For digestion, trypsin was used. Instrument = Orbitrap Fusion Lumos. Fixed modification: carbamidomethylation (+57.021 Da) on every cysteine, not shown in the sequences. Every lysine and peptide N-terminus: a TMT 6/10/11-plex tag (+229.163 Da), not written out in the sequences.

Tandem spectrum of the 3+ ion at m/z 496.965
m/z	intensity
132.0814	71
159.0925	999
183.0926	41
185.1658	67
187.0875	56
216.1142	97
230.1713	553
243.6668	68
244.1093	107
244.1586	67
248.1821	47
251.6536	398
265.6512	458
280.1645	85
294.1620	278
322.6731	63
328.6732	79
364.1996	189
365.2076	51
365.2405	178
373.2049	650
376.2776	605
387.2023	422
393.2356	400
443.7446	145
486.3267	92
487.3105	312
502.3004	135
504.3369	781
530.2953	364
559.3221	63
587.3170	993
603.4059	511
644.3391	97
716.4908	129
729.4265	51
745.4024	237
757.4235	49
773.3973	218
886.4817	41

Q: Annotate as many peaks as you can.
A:
376.2776 y1
504.3369 y2
603.4059 y3
716.4908 y4
393.2356 b1
530.2953 b2
265.6512 b2^2+
587.3170 b3
294.1620 b3^2+
773.3973 b4
387.2023 b4^2+
886.4817 b5
443.7446 b5^2+
486.3267 y2-H2O
487.3105 y2-NH3
244.1586 y2-NH3^2+
365.2405 a1
502.3004 a2
559.3221 a3
745.4024 a4
216.1142 internal GW-CO
244.1093 internal GW
159.0925 imm(W)
230.1713 intact tag

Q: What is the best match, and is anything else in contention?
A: YHGWLVQK (0.99)

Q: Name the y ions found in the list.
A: y1, y2, y3 and y4.

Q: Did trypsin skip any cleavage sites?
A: Zero.